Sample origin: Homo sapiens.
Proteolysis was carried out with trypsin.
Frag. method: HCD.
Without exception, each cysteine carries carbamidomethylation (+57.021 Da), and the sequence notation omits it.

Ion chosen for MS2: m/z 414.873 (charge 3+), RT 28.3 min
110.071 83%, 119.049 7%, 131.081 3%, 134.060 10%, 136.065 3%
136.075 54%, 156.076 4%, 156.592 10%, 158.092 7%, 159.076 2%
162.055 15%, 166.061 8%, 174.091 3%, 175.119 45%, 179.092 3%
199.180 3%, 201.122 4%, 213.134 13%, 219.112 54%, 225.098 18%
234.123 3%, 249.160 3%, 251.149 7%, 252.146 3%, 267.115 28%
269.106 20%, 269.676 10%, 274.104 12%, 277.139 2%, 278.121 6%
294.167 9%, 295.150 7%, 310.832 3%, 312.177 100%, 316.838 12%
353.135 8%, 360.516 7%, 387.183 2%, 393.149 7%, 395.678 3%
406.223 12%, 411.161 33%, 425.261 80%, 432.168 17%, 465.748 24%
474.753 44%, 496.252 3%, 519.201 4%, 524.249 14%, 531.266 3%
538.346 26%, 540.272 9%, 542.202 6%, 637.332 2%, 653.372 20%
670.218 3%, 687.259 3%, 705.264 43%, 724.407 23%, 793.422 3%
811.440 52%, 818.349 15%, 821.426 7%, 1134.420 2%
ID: YMHSAQ(deam)VIHR [firm]
Formula: C54H83N17O15S; Intensity explained: 70%; Bonds covered: 8 of 9; Source protein: Mitogen-activated protein kinase 7 (MAPK7, Q13164); Location: 172-181; Residues the ladder does not order: Q6-V7
Peak assignments: 175.12 y1 | 312.18 y2 | 156.59 y2 2+ | 425.26 y3 | 213.13 y3 2+ | 653.37 y5 | 724.41 y6 | 811.44 y7 | 406.22 y7 2+ | 474.75 y8 2+ | 316.84 y8 3+ | 540.27 y9 2+ | 360.52 y9 3+ | 432.17 b3 | 519.20 b4 | 818.35 b7 | 158.09 y1-NH3 | 294.17 y2-H2O | 295.15 y2-NH3 | 793.42 y7-H2O | 465.75 y8-H2O 2+ | 531.27 y9-H2O 2+ | 267.12 a2 | 131.08 SA-CO internal | 159.08 SA internal | 225.10 HS internal | 251.15 IH internal | 269.11 MH internal | 387.18 SAQ(deam)V internal | 110.07 H immonium | 136.08 Y immonium